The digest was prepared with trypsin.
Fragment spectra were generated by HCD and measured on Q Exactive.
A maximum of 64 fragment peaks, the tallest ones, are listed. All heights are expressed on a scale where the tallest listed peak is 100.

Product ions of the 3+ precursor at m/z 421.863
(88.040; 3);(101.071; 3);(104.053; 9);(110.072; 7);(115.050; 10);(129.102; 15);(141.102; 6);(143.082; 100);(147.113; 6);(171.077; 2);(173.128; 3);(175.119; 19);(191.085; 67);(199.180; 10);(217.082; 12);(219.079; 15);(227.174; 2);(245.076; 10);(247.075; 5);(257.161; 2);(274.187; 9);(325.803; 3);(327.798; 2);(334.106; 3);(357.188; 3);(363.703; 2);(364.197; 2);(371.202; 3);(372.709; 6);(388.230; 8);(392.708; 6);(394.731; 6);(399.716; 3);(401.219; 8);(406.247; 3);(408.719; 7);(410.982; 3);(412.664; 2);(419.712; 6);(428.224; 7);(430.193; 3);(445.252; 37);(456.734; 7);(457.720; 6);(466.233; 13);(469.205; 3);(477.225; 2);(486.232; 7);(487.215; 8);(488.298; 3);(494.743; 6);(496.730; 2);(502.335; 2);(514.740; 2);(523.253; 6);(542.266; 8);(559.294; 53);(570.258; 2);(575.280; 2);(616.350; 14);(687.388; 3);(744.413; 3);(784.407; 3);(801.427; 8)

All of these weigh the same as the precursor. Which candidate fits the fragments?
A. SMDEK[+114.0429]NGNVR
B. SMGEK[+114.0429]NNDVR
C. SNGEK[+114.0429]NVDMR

(A)

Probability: 99%
Interpreted peaks: 88.040 (immonium D), 104.053 (immonium M), 175.119 (y1), 191.085 (a2), 217.082 (DE-CO internal), 219.079 (b2), 245.076 (DE internal), 247.075 (MD internal), 257.161 (y2-NH3), 274.187 (y2), 334.106 (b3), 357.188 (K[+114.0429]N internal), 371.202 (y3-NH3), 388.230 (y3), 392.708 (y6-NH3++), 401.219 (y6++), 428.224 (y4-NH3), 445.252 (y4), 456.734 (y7-H2O++), 469.205 (DEK[+114.0429]-H2O internal), 486.232 (EK[+114.0429]N internal), 487.215 (DEK[+114.0429] internal), 514.740 (y8-NH3++), 523.253 (y8++), 542.266 (y5-NH3), 559.294 (y5), 784.407 (y6-NH3), 801.427 (y6)